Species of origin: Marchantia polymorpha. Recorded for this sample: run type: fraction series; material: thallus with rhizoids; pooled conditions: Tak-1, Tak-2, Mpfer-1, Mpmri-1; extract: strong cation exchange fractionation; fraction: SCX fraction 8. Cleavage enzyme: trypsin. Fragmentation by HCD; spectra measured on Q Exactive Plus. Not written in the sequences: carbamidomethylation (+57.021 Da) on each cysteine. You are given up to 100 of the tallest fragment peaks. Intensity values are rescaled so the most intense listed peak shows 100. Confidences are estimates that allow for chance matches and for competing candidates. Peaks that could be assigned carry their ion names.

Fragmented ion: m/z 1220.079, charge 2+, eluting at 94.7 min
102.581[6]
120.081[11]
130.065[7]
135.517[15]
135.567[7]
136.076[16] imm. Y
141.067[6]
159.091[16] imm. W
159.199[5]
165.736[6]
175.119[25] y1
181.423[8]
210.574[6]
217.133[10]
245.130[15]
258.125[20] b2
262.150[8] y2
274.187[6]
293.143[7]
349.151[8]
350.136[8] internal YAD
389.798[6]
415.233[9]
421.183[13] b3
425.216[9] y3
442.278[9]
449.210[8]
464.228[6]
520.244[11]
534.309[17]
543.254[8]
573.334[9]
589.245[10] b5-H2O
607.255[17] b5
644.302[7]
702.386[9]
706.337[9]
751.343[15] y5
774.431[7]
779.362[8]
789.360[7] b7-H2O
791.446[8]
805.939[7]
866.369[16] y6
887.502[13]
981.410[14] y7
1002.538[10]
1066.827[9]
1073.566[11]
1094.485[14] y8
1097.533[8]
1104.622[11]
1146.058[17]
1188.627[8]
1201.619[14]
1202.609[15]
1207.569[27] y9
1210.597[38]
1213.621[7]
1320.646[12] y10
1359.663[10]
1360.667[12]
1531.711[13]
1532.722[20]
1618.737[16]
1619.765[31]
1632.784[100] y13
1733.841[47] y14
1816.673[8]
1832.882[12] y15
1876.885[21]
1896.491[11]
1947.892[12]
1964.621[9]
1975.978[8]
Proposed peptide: WAYADVTPSQILLDDYYYSR - 99%
Molecular formula: C114H159N25O35
Backbone bonds with an ion: 14 of 19
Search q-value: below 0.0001
Measured neutral mass: 2438.143 Da
Stretches of unproven order: W1-A2, A4-D5, P8-Q10